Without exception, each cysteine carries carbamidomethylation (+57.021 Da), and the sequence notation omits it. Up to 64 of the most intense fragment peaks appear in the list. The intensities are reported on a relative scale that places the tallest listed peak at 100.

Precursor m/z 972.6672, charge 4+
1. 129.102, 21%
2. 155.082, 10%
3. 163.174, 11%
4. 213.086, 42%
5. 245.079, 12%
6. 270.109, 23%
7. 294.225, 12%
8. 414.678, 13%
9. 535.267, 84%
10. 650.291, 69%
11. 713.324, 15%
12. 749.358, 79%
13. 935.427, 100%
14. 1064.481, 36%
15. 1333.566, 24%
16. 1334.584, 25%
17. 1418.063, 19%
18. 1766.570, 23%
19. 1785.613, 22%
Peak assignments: 155.082 [internal-GP] | 213.086 [internal-PD] | 245.079 [internal-DE] | 270.109 [internal-GPD] | 535.267 [y(4)] | 650.291 [y(5)] | 749.358 [y(6)] | 935.427 [y(8)] | 1064.481 [y(9)] | 1333.566 [y(12)]
Putative peptide: KVDVDEYDENKFVDEEDGGDGQAGPDEGEVDSCLR, possible, 60%

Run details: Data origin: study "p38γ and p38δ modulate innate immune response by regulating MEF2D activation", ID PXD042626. This sample is of Mus musculus origin. The proteins were cleaved with trypsin. The instrument used was Q Exactive HF.